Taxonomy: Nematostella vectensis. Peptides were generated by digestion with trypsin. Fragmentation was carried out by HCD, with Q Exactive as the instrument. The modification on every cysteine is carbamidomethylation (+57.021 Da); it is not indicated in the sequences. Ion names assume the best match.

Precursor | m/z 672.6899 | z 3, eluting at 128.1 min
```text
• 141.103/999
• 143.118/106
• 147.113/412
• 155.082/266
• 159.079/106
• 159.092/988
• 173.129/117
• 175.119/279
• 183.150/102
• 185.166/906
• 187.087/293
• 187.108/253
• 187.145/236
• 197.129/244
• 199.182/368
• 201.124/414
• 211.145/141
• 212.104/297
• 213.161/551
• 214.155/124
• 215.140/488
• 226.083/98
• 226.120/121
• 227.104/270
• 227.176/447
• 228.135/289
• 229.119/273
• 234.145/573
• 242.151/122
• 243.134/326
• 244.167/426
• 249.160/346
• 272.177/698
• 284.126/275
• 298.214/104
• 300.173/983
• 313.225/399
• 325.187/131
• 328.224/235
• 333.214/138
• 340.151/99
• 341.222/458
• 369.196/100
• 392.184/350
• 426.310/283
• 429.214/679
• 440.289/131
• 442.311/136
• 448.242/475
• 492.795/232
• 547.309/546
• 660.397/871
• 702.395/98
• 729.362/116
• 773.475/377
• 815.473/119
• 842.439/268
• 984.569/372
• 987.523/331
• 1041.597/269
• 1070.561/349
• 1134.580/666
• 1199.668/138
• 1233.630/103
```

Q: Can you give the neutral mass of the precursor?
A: That works out to 2015.048 Da: (m/z − 1.00728) × 3.

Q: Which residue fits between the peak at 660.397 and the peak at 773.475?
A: Observed difference: 113.078. Matching residue: leucine or isoleucine (L/I). Residue mass: 113.084.

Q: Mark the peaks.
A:
  147.113 y1 +K
  234.145 y2 +S
  333.214 y3 +V
  448.242 y4 +D
  547.309 y5 +V
  660.397 y6 +L
  773.475 y7 +L
  984.569 y9 +PN
  492.795 y9 2+
  1041.597 y10 +G
  1199.668 y12 +GT
  300.173 b2 +IW
  369.196 b3-H2O
  272.177 a2
  284.126 int GPE
  325.187 int PNL
  341.222 int NLL
  440.289 int NLLV
  159.092 imm(W)

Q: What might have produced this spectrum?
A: IWSFGPEGTGPNLLVDVSK
Chance of being right: 99%

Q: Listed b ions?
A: b2.

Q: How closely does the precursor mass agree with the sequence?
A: m/z (calc) = 672.6861; error = +5.7 ppm.